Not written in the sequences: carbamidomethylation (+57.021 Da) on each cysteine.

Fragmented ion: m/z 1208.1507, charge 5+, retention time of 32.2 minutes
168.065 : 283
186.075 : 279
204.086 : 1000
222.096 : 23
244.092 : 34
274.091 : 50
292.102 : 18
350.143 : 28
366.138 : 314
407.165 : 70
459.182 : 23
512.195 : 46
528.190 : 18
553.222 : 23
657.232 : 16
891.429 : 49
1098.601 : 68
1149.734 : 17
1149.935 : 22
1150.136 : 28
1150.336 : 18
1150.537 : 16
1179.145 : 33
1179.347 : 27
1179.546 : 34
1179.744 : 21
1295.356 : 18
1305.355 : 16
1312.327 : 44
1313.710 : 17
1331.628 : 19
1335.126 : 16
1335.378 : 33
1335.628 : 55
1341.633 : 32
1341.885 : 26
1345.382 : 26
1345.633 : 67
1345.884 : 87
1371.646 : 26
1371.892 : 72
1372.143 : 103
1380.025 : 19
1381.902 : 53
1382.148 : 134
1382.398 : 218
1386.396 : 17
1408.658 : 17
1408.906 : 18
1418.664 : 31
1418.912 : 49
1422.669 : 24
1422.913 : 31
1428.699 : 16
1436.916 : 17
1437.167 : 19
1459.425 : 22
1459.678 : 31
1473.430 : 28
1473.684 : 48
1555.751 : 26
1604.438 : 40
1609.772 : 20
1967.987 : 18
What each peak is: no ion series assigned
Proposed sequence: unidentified
Measured neutral mass: 6035.717 Da

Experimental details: Peptides were produced with trypsin as the protease. Fragmentation technique: HCD.